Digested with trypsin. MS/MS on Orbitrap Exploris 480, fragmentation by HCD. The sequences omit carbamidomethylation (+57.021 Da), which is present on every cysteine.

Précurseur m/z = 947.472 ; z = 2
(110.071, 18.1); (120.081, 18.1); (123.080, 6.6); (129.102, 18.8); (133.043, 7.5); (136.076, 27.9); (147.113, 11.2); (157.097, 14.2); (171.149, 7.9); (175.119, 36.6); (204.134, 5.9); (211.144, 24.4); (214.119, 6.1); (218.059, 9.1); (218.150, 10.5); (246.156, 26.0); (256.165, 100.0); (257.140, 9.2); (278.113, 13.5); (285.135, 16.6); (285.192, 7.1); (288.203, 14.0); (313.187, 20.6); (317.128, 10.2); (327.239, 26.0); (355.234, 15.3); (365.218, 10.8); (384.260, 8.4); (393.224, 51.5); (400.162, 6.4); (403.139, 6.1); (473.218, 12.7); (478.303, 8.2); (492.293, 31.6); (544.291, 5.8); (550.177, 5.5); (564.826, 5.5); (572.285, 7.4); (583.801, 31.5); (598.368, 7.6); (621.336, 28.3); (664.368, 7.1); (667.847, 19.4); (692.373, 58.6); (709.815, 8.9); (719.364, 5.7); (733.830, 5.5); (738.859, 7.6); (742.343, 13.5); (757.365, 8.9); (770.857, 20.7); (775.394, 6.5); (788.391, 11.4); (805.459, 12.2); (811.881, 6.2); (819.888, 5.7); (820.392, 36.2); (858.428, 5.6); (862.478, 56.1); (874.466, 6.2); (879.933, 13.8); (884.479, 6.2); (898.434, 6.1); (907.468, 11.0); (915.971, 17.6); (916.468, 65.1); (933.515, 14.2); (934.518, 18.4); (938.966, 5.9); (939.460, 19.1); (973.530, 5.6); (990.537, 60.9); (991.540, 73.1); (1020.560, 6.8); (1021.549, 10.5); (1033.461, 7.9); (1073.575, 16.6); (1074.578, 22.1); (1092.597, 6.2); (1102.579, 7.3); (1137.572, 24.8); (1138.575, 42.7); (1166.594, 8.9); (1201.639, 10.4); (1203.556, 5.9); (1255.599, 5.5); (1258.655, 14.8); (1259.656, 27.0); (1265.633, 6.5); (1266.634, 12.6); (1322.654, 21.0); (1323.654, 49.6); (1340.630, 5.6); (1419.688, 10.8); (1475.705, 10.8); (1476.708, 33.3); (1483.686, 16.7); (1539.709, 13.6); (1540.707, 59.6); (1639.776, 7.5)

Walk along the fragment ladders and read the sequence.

Precursor m/z 947.472 at 2+ works out to 1892.929 Da neutral mass.

y series (read from the C-terminus; start 19.018, water plus a proton):
y1 175.119: +156.101 = R
y2 246.156: +71.037 = A
y3 393.224: +147.068 = F
y4 492.293: +99.069 = V
y5 621.336: +129.043 = E
y6 692.373: +71.037 = A
y7 805.459: +113.086 = L/I
y8 862.478: +57.019 = G
y9 933.515: +71.037 = A
y10 990.537: +57.022 = G
y11 1137.572: +147.035 = M(+15.99)
y12 1265.633: +128.061 = Q
y13 1322.654: +57.021 = G
y15 1539.709: +217.055 = a gap that fits C(+57.02) + G (order open)
MH+ minus the last y ion: 354.23 = unidentified residues

The b series goes from the N-terminus, and its starting value is a proton (1.007):
b 157.097: +156.090 = a gap that fits R, or G + V (order open)
b 256.165: +99.068 = V
b 355.234: +99.069 = V
b 572.285: +217.051 = a gap that fits C(+57.02) + G (order open)
b 757.365: +185.080 = a gap that fits A + N, or G + Q (order open)

That gives <156.090>VV<217.051>GQM(ox)GAGLAEVFAR; these steps do not settle the rest. Any L could be I.

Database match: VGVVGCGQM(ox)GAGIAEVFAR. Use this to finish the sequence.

VG weighs 156.090, for the gap of 156.090.
GC(cam) weighs 217.052, for the gap of 217.051.
The whole peptide comes to 1892.924 Da, against 1892.929 measured.

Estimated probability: 0.99
Annotation: 120.081 -> imm F; 129.102 -> a2; 133.043 -> imm C(cam); 157.097 -> b2; 175.119 -> y1; 246.156 -> y2; 256.165 -> b3; 313.187 -> internal GVVG; 317.128 -> internal VGC; 327.239 -> a4; 355.234 -> b4; 393.224 -> y3; 403.139 -> internal GCGQ; 492.293 -> y4; 544.291 -> a6; 572.285 -> b6; 621.336 -> y5; 692.373 -> y6; 757.365 -> b8; 805.459 -> y7; 819.888 -> y16^2; 862.478 -> y8; 933.515 -> y9; 990.537 -> y10; 991.540 -> y10 13C; 1073.575 -> y11-64; 1074.578 -> y11-64 13C; 1137.572 -> y11; 1201.639 -> y12-64; 1255.599 -> b14-18; 1258.655 -> y13-64; 1265.633 -> y12; 1322.654 -> y13; 1475.705 -> y15-64; 1539.709 -> y15
Probable second peptide in the scan: HFDEM(ox)KDVTIADLFAK (2+), giving 147.113 -> y1; 218.150 -> y2; 285.135 -> b2; 365.218 -> y3; 400.162 -> b3; 478.303 -> y4; 664.368 -> y6; 1092.597 -> y10